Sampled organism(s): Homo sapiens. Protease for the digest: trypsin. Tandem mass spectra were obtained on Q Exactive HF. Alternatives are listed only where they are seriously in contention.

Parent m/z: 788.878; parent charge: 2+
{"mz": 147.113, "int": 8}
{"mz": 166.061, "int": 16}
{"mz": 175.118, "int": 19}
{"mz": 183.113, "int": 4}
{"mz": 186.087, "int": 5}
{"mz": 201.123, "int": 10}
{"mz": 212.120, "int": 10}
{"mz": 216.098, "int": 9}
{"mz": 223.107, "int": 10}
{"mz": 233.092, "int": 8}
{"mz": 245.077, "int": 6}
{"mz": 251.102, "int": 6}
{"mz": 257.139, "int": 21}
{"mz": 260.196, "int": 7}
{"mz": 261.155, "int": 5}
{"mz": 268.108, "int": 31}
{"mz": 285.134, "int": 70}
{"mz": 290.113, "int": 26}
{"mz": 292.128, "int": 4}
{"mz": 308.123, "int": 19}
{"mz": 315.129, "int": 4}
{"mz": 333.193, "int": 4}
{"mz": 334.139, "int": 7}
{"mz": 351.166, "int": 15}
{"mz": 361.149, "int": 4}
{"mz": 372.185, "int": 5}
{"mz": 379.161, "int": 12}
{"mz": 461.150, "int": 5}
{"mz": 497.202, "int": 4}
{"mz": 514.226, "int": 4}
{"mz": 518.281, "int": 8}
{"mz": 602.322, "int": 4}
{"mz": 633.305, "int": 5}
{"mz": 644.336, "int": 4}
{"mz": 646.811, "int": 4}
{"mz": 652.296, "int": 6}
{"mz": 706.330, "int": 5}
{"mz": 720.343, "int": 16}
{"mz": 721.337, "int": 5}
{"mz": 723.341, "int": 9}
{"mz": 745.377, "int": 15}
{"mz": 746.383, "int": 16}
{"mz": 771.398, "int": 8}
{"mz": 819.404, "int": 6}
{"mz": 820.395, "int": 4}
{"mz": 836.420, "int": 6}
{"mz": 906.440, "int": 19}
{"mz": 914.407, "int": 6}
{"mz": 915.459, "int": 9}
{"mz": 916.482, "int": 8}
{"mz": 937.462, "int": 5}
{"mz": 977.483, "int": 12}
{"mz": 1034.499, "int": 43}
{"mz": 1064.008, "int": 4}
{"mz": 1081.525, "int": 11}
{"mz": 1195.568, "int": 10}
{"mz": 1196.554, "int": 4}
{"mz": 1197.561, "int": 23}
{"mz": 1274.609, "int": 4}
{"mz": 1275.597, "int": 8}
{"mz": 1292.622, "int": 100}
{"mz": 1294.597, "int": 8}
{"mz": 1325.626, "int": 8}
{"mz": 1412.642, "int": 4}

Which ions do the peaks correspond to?
y1 175.118
y6 652.296
y7 723.341
y8 836.420
y9 937.462
y11 1081.525
y12 1195.568
y13 1292.622
y13++ 646.811
b2 285.134
y8-NH3 819.404
y13-H2O 1274.609
y13-NH3 1275.597
y14-NH3 1412.642
y14-H2O++ 706.330
a2 257.139
SAG internal 216.098

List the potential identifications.
  FHPNGSTLASAGFDR 99%

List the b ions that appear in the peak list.
b2.

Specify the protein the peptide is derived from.
U5 small nuclear ribonucleoprotein 40 kDa protein (SNRNP40, Q96DI7), residues 74 to 88.

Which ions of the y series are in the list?
y1, y6, y7, y8, y9, y11, y12 and y13.